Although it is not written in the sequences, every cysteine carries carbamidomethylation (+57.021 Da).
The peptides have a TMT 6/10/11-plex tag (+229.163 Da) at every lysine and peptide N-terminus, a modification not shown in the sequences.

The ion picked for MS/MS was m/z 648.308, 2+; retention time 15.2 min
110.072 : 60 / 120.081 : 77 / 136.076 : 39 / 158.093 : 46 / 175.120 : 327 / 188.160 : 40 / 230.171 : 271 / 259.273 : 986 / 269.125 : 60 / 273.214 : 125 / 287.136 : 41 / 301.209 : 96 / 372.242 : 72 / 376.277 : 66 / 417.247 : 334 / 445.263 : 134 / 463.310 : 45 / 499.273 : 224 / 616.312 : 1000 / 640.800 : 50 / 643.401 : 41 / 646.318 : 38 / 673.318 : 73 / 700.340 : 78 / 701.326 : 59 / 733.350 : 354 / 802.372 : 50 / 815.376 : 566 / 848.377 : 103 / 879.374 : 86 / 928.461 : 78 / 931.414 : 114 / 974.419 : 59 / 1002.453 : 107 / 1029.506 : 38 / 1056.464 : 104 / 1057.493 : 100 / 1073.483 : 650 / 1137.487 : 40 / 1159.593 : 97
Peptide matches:
- AM[Oxidation]DSNDLER 99%
PTMs: oxidation on M2
Elemental formula: C48[13C]4H87N14[15N]O21S
Matched intensity: 55%
Bonds covered: 6 of 8
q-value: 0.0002
Protein: Large ribosomal subunit assembly factor BipA (bipA, O07631)
Protein positions: 44-52
Observed mass: 1294.601 Da
Order not shown by the fragments: N5-D6, L7-E8
What each peak is: 158.09: y1-NH3; 175.12: y1; 230.17: cleaved tag; 273.21: a1; 287.14: y2-NH3; 301.21: b1; 417.25: y3; 499.27: b3-CH4SO; 616.31: prec-CH4SO++; 646.32: y5; 733.35: y6; 815.38: b6-CH4SO; 848.38: y7; 879.37: b6; 928.46: b7-CH4SO; 931.41: y8-CH4SO

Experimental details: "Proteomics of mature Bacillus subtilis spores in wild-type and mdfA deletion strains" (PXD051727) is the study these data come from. The specimen is from Bacillus subtilis PY79. Recorded for this sample: strain: PY79; material: mature spores; extract: high pH reversed-phase peptide fraction; fraction: 1. The proteins were cleaved with trypsin. Acquired on Orbitrap Fusion.